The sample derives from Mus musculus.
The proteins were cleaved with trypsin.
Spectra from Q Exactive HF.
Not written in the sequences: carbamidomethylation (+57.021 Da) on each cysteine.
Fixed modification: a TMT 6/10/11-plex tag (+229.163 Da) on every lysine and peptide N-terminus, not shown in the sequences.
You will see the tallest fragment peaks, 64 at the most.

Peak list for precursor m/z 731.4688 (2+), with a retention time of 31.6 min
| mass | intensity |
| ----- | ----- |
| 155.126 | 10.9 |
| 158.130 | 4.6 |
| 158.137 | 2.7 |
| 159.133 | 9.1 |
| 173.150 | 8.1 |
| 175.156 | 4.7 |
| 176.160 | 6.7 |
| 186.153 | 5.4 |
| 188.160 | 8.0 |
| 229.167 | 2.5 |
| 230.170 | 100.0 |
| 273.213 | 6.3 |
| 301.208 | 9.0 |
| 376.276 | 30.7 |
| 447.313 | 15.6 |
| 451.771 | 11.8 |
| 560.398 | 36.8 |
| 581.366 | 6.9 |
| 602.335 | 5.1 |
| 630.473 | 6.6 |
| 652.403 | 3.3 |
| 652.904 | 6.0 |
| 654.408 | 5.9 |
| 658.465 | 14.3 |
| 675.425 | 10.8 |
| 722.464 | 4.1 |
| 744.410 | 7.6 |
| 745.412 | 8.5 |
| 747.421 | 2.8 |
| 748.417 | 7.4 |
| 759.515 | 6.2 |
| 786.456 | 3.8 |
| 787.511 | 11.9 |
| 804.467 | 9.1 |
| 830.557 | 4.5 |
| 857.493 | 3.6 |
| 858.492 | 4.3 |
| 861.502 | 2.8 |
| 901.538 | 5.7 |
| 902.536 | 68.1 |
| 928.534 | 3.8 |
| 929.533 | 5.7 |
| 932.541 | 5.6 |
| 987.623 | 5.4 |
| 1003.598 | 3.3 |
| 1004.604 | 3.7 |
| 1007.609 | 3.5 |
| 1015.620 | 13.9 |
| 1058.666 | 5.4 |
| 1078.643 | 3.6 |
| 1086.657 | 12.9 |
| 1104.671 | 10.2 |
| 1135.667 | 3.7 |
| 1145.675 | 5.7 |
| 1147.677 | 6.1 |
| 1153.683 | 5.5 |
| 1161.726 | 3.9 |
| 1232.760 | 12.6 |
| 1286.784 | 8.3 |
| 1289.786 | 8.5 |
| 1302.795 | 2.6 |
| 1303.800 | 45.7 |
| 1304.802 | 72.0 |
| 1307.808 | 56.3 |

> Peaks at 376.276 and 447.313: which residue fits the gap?
Gap of 71.037 observed, consistent with residue mass 71.037 for alanine (A).

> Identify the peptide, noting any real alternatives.
AKEDLAK (0.99)

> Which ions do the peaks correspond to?
376.28 y1, 447.31 y2, 560.40 y3, 675.43 y4, 804.47 y5, 1161.73 y6, 581.37 y6(2+), 301.21 b1, 658.47 b2, 787.51 b3, 902.54 b4, 451.77 b4(2+), 1015.62 b5, 1086.66 b6, 786.46 y5-H2O, 273.21 a1, 630.47 a2, 759.52 a3, 987.62 a5, 1058.67 a6, 722.46 p-H2O(2+), 602.34 int. KED, 230.17 tag ion

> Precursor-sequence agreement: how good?
The error is +4.1 ppm, given a calculated m/z of 731.4658.

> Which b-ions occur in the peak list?
b1, b2, b3, b4, b5 and b6.